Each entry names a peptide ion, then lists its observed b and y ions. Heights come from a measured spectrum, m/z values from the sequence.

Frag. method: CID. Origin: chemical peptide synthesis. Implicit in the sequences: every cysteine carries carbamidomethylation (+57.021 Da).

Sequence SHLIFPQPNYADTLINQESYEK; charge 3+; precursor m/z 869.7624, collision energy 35
<276.155, 3> (y2)
<338.182, 4> (b3)
<348.197, 2> (b6(2+))
<392.180, 3> (y6(2+))
<412.227, 1> (b7(2+))
<439.219, 9> (y3)
<449.201, 3> (y7(2+))
<451.266, 9> (b4)
<460.753, 2> (b8(2+))
<505.743, 3> (y8(2+))
<517.775, 2> (b9(2+))
<526.251, 19> (y4)
<562.285, 6> (y9(2+))
<598.335, 16> (b5)
<599.306, 18> (b10(2+))
<612.809, 3> (y10(2+))
<634.825, 11> (b11(2+))
<655.293, 18> (y5)
<670.322, 3> (y11(2+))
<692.338, 6> (b12(2+))
<695.388, 6> (b6)
<705.841, 3> (y12(2+))
<742.862, 19> (b13(2+))
<783.352, 18> (y6)
<787.373, 5> (y13(2+))
<799.404, 100> (b14(2+))
<823.446, 32> (b7)
<844.394, 4> (y14(2+))
<855.946, 100> (b15(2+))
<892.921, 37> (y15(2+))
<897.395, 70> (y7)
<912.968, 18> (b16(2+))
<920.499, 2> (b8)
<976.997, 23> (b17(2+))
<1005.476, 21> (y17(2+))
<1010.479, 73> (y8)
<1034.542, 5> (b9)
<1041.518, 36> (b18(2+))
<1079.010, 14> (y18(2+))
<1085.034, 19> (b19(2+))
<1123.563, 13> (y9)
<1135.552, 4> (y19(2+))
<1166.566, 13> (b20(2+))
<1192.094, 4> (y20(2+))
<1197.605, 7> (b10)
<1224.611, 6> (y10)
<1231.087, 36> (b21(2+))
<1260.624, 2> (y21(2+))
<1268.642, 4> (b11)
<1339.638, 14> (y11)
<1383.669, 2> (b12)
<1410.675, 6> (y12)
<1484.717, 2> (b13)
<1573.738, 2> (y13)
<1597.801, 3> (b14)
<1784.834, 2> (y15)

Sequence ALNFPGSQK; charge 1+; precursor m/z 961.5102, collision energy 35
<299.171, 1> (b3)
<362.203, 4> (y3)
<419.225, 3> (y4)
<446.240, 3> (b4)
<516.278, 100> (y5)
<543.293, 2> (b5)
<600.314, 1> (b6)
<663.346, 26> (y6)
<687.346, 5> (b7)
<777.389, 21> (y7)
<815.405, 12> (b8)
<890.473, 2> (y8)

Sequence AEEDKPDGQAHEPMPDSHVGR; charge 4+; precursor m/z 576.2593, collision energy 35
<175.119, 3> (y1)
<201.087, 12> (b2)
<232.140, 9> (y2)
<234.638, 9> (y4(2+))
<278.154, 68> (y5(2+))
<330.130, 2> (b3)
<331.209, 27> (y3)
<332.496, 6> (y9(3+))
<375.510, 5> (y10(3+))
<384.193, 25> (y7(2+))
<421.680, 9> (b8(2+))
<444.875, 3> (y12(3+))
<445.157, 13> (b4)
<449.714, 2> (y8(2+))
<468.268, 9> (y4)
<468.872, 5> (b13(3+))
<485.709, 1> (b9(2+))
<487.561, 2> (y13(3+))
<498.240, 25> (y9(2+))
<506.569, 29> (y14(3+))
<512.553, 1> (b14(3+))
<544.911, 10> (y15(3+))
<555.300, 14> (y5)
<562.761, 6> (y10(2+))
<589.757, 10> (b11(2+))
<619.960, 19> (y17(3+))
<631.291, 8> (y11(2+))
<654.279, 41> (b12(2+))
<658.302, 25> (y18(3+))
<666.809, 3> (y12(2+))
<670.327, 6> (y6)
<690.966, 5> (b19(3+))
<701.317, 22> (y19(3+))
<702.805, 5> (b13(2+))
<709.973, 2> (b20(3+))
<730.839, 2> (y13(2+))
<744.331, 3> (y20(3+))
<759.349, 7> (y14(2+))
<767.379, 34> (y7)
<768.325, 35> (b14(2+))
<785.331, 17> (b7)
<816.863, 2> (y15(2+))
<842.353, 1> (b8)
<865.389, 22> (y16(2+))
<874.365, 100> (b16(2+))
<917.881, 9> (b17(2+))
<970.411, 2> (b9)
<995.473, 10> (y9)
<1041.448, 4> (b10)
<1307.550, 3> (b12)

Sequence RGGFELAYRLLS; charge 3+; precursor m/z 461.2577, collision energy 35
<219.134, 13> (y2)
<244.663, 2> (y4(2+))
<274.135, 3> (b5(2+))
<326.195, 7> (y5(2+))
<330.677, 17> (b6(2+))
<332.218, 4> (y3)
<361.713, 11> (y6(2+))
<366.195, 66> (b7(2+))
<418.220, 19> (b4)
<447.727, 10> (b8(2+))
<488.319, 8> (y4)
<525.778, 14> (b9(2+))
<547.262, 24> (b5)
<556.311, 1> (y9(2+))
<582.320, 58> (b10(2+))
<584.822, 3> (y10(2+))
<638.862, 100> (b11(2+))
<651.382, 38> (y5)
<660.346, 27> (b6)
<722.420, 14> (y6)
<731.383, 7> (b7)
<835.504, 2> (y7)

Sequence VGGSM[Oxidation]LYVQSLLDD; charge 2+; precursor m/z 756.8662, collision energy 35
<249.072, 8> (y2)
<362.156, 11> (y3)
<448.186, 5> (b5)
<475.240, 5> (y4)
<561.270, 18> (b6)
<562.272, 30> (y5)
<690.330, 100> (y6)
<724.333, 61> (b7)
<789.399, 49> (y7)
<823.402, 52> (b8)
<951.460, 31> (b9)
<952.462, 39> (y8)
<1038.492, 8> (b10)
<1065.546, 8> (y9)
<1151.577, 22> (b11)
<1264.661, 18> (b12)

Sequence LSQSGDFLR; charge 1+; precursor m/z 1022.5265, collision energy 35
<435.271, 100> (y3)
<550.298, 4> (y4)
<588.262, 3> (b6)
<607.320, 7> (y5)
<694.352, 8> (y6)
<735.331, 7> (b7)
<822.410, 6> (y7)
<848.415, 4> (b8)
<909.442, 5> (y8)

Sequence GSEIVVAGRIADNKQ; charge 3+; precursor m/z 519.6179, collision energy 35
<274.103, 9> (b3)
<275.171, 1> (y2)
<288.143, 2> (y5(2+))
<344.685, 2> (y6(2+))
<387.187, 18> (b4)
<389.214, 8> (y3)
<422.735, 5> (y7(2+))
<435.246, 67> (b9(2+))
<451.246, 77> (y8(2+))
<486.256, 58> (b5)
<491.788, 20> (b10(2+))
<504.241, 23> (y4)
<527.306, 8> (b11(2+))
<536.299, 79> (y10(2+))
<575.278, 38> (y5)
<585.324, 100> (b6)
<642.375, 42> (y12(2+))
<656.361, 28> (b7)
<688.362, 20> (y6)
<705.889, 10> (b14(2+))
<706.896, 52> (y13(2+))
<713.383, 2> (b8)
<869.484, 6> (b9)
<982.568, 2> (b10)

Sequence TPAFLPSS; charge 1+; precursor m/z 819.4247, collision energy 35
<270.145, 3> (b3)
<290.135, 8> (y3)
<403.219, 9> (y4)
<417.213, 14> (b4)
<530.297, 100> (b5)
<550.287, 2> (y5)
<627.350, 3> (b6)
<714.382, 7> (b7)
<718.377, 1> (y7)